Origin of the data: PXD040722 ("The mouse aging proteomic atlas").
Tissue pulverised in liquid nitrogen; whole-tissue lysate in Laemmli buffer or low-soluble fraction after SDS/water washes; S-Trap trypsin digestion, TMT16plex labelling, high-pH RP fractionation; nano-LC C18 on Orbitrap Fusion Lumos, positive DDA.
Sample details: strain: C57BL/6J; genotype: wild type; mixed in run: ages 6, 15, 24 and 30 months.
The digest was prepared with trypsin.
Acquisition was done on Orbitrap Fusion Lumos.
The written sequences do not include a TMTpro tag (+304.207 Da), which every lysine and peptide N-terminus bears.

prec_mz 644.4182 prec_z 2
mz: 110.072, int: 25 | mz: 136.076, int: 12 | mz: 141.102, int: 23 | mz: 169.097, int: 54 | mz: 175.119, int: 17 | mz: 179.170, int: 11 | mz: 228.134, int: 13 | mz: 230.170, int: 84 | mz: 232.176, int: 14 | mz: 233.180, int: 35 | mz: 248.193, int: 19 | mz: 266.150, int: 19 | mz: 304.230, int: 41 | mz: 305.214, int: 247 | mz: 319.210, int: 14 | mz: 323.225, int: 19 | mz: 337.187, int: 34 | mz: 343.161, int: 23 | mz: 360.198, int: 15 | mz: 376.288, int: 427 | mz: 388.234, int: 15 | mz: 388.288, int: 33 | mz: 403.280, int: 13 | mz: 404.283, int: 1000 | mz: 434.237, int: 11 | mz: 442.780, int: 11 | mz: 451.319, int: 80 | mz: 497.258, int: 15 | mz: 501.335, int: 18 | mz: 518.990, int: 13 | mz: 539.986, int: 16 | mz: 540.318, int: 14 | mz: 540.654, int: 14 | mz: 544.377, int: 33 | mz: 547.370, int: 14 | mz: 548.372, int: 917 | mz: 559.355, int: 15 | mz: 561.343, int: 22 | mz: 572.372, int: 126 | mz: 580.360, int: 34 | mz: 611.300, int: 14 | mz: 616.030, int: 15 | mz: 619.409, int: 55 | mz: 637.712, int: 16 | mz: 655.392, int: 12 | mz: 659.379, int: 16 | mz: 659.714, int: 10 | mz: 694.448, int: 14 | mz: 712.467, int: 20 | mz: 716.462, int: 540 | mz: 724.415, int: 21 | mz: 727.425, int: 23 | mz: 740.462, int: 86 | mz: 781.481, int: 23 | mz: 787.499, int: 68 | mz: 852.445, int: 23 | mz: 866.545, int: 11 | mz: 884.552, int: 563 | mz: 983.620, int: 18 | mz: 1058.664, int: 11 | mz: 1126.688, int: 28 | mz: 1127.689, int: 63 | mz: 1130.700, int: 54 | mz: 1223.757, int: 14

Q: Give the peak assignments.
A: y1 +K 451.32 | y2 +P 548.37 | y3 +A 619.41 | y4 +P 716.46 | y5 +A 787.50 | y6 +P 884.55 | y6^2 442.78 | b1 +V 404.28 | b2 +P 501.34 | b3 +A 572.37 | b5 +PA 740.46 | a1 376.29 | a3 544.38 | a5 712.47 | internal-PA-28 141.10 | internal-PA 169.10 | internal-PAP 266.15 | internal-PAPA 337.19 | internal-PAPAP 434.24 | intact tag 305.21

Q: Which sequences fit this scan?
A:
* VPAPAPK | very strong

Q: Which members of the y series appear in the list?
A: y1, y2, y3, y4, y5 and y6.